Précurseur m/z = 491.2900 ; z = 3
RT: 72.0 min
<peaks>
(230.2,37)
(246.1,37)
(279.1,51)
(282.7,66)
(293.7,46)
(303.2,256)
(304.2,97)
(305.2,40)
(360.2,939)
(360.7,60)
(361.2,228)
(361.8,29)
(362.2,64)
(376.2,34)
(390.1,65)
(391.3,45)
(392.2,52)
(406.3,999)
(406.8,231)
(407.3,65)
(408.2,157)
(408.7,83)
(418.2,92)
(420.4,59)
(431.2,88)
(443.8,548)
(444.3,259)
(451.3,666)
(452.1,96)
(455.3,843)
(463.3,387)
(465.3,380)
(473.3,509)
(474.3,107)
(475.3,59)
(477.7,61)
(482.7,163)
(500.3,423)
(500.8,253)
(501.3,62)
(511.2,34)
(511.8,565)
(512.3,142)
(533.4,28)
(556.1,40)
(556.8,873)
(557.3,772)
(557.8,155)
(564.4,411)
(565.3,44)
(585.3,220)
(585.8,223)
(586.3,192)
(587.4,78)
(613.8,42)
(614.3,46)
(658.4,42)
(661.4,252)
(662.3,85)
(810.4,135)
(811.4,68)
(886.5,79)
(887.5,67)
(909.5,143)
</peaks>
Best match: [TMTpro]-VAADPGALLGGAR [confident, 99%]
Modified residues: a TMTpro tag on the N-terminus | Precursor error: +0.2 ppm | Matched intensity: 42% | Bonds covered: 7 of 12 | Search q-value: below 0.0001 | Protein: Putative peptidase (KY5_5229c, A0A291QFF3) | Protein positions: 76-88 | Organism: Streptomyces formicae
Peak labels: {"y2": 246.1, "y6^2": 293.7, "y3": 303.2, "y4": 360.2, "y9^2": 406.3, "b6^2": 408.2, "b7^2": 443.8, "y5": 473.3, "y5 iso1": 474.3, "b8^2": 500.3, "b9^2": 556.8, "b10^2": 585.8, "b4": 661.4, "b4 iso1": 662.3, "b7": 886.5, "y10-NH3": 909.5}

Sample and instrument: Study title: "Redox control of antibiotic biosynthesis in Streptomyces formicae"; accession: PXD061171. The sample is from Streptomyces formicae. Sample details: material: whole-cell biomass; medium: SFM agar; time: 5 days growth. Digest: trypsin. Spectra were recorded on Orbitrap Eclipse using CID fragmentation. Fragment masses are of low resolution, good to about 0.5 m/z.